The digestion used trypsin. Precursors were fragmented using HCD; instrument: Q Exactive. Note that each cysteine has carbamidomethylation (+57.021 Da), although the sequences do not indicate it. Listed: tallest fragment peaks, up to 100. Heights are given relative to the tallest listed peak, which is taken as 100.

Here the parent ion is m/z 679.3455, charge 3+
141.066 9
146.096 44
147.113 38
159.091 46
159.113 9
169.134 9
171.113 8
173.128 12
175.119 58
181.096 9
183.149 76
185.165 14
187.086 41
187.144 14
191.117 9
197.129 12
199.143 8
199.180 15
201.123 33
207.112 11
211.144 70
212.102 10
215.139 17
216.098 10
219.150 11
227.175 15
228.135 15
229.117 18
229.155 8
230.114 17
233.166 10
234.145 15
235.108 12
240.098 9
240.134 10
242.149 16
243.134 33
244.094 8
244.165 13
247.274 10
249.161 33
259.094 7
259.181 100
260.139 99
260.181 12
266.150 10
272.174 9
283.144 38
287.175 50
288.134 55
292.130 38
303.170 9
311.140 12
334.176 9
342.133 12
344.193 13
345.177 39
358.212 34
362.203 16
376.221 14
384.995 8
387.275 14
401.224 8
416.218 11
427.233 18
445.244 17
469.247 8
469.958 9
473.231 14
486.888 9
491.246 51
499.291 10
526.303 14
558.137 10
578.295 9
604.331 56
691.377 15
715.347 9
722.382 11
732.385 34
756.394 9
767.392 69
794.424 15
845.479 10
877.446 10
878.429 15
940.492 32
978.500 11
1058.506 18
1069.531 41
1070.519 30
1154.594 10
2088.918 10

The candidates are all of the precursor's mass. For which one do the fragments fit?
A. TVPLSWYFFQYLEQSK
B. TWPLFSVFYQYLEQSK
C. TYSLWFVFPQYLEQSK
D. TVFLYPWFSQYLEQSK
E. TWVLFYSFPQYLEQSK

B = TWPLFSVFYQYLEQSK.

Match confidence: 0.99
Assignments: y1 at 147.113 | y2 at 234.145 | y3 at 362.203 | y4 at 491.246 | y5 at 604.331 | y6 at 767.392 | y8 at 1058.506 | b2 at 288.134 | b8 at 978.500 | y3-H2O at 344.193 | y3-NH3 at 345.177 | y4-H2O at 473.231 | y7-H2O at 877.446 | y7-NH3 at 878.429 | a2 at 260.139 | internal-FSV at 334.176 | internal-PLF at 358.212 | internal-PLFS at 445.244 | internal-PLFSVF at 691.377 | imm W at 159.091